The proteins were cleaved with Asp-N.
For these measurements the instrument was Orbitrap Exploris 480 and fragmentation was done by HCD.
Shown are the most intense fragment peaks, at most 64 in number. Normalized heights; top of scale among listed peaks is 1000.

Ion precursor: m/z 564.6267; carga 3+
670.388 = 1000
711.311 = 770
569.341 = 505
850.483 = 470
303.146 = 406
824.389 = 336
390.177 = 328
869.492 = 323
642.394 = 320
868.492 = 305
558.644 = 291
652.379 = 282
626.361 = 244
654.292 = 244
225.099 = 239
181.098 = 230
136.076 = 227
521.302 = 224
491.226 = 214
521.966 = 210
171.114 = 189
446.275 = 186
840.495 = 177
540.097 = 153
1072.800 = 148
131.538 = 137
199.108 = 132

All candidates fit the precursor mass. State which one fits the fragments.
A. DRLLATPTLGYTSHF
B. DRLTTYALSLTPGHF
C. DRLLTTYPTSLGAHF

Choice A, DRLLATPTLGYTSHF. Matched b and y ion counts: 9 for A, 1 for B and 1 for C.

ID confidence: 0.99
Ions assigned: 136.076 imm. Y; 171.114 internal-LG; 181.098 internal-TP-H2O; 199.108 internal-TP; 225.099 internal-SH; 303.146 y2; 390.177 y3; 491.226 y4; 569.341 b5; 642.394 a6; 652.379 b6-H2O; 654.292 y5; 670.388 b6; 711.311 y6; 824.389 y7; 840.495 a8; 850.483 b8-H2O; 868.492 b8; 869.492 b8 13C